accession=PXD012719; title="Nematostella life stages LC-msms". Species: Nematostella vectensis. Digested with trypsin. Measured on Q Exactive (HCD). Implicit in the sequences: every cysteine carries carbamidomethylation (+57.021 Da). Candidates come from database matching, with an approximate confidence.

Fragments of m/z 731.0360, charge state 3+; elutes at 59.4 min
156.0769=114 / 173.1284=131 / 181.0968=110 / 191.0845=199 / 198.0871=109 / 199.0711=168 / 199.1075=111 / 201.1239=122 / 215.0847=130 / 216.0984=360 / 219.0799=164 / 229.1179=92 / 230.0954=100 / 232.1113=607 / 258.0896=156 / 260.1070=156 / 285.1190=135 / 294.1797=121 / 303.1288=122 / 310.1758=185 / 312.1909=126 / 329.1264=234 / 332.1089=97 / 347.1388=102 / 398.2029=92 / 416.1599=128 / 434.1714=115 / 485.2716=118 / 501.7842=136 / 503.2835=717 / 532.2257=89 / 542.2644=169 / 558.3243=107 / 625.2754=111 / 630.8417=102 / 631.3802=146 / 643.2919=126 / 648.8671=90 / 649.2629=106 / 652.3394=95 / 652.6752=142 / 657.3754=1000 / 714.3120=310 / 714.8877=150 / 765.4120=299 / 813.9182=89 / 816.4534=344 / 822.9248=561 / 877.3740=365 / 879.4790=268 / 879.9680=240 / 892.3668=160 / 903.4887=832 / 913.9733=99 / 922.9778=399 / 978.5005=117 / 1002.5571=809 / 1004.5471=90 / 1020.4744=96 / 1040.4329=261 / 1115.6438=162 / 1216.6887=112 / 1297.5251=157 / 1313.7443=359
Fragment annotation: 503.28 y5, 631.38 y6 +K, 816.45 y8 +GQ, 903.49 y9 +S, 1002.56 y10 +V, 501.78 y10²⁺, 1115.64 y11 +I, 558.32 y11²⁺, 1216.69 y12 +T, 1313.74 y13 +P, 657.38 y13²⁺, 714.89 y14²⁺ +D, 765.41 y15²⁺ +T, 822.92 y16²⁺ +D, 922.98 y18²⁺ +SL, 219.08 b2 +MS, 347.14 b3 +Q, 434.17 b4 +S, 485.27 y5-H2O, 648.87 y13-NH3²⁺, 813.92 y16-H2O²⁺, 913.97 y18-H2O²⁺, 978.50 y19-NH3²⁺, 329.13 b3-H2O, 416.16 b4-H2O, 191.08 a2, 173.13 int(SL-CO), 181.10 int(PT-H2O), 198.09 int(SQ-H2O), 199.11 int(PT), 201.12 int(SL), 216.10 int(SQ), 229.12 int(LD), 285.12 int(SQS-H2O), 294.18 int(PTI-H2O), 303.13 int(SQS), 312.19 int(PTI), 332.11 int(DTD)
Top candidate: MSQSLDTDPTIVSGQKPGTTK (confident)
Mods: none
Chemical formula: C91H155N25O35S
Calculated monoisotopic mass: 2190.0838 Da
Precursor mass error: +1.1 ppm
Intensity explained: 67%
Cleavages seen: 14 of 20
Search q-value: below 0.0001
Taxon: Nematostella vectensis
Observed mass: 2190.086 Da
Order not shown by the fragments: M1-S2, G14-Q15, P17-K21